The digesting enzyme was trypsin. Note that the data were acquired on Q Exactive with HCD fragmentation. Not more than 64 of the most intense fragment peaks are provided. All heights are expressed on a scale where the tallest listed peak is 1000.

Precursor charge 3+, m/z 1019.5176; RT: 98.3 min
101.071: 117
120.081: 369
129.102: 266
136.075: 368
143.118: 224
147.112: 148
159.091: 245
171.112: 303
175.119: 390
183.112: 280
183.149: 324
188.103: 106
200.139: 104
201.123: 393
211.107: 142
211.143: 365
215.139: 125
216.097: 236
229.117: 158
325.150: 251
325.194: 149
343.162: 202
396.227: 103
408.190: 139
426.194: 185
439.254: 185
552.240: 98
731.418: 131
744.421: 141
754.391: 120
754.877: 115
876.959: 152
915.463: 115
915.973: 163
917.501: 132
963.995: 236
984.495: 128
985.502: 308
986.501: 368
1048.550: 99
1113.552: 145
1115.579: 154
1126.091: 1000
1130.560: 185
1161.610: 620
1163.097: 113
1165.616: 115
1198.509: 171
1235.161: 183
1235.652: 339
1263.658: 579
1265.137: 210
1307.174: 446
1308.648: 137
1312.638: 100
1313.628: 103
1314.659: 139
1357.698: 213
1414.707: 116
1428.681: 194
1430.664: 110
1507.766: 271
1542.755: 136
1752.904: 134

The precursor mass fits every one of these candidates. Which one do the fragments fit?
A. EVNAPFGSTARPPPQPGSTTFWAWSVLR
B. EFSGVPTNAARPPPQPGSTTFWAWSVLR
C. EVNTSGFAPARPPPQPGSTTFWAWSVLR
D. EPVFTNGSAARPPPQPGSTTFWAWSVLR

The answer is EVNTSGFAPARPPPQPGSTTFWAWSVLR, option C. A count of matched b and y ions gives 13 for A, 9 for B, 18 for C and 9 for D.

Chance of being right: 99%
Explained peaks:
| m/z | ion |
|---|---|
| 1126.091 | y_20^2 |
| 1161.610 | y_21^2 |
| 1263.658 | y_23^2 |
| 1307.174 | y_24^2 |
| 201.123 | a_2 |
| 175.119 | y_1 |
| 120.081 | imm F |
| 1235.652 | y_22^2+i |
| 1507.766 | y_13 |
| 325.150 | b_3-18 |
| 159.091 | imm W |
| 216.097 | int(NT) |
| 963.995 | y_17^2 |
| 1357.698 | y_25^2 |
| 343.162 | b_3 |
| 1130.560 | b_11 |
| 426.194 | b_4-18 |
| 1235.161 | y_22^2 |
| 915.973 | y_16^2+i |
| 229.117 | b_2 |
| 211.107 | b_2-18 |
| 917.501 | y_7 |
| 731.418 | y_6 |
| 754.391 | y_13^2 |
| 101.071 | imm Q |
| 1414.707 | y_26^2 |
| 915.463 | y_16^2 |
| 1165.616 | y_9 |
| 188.103 | int(NT-28) |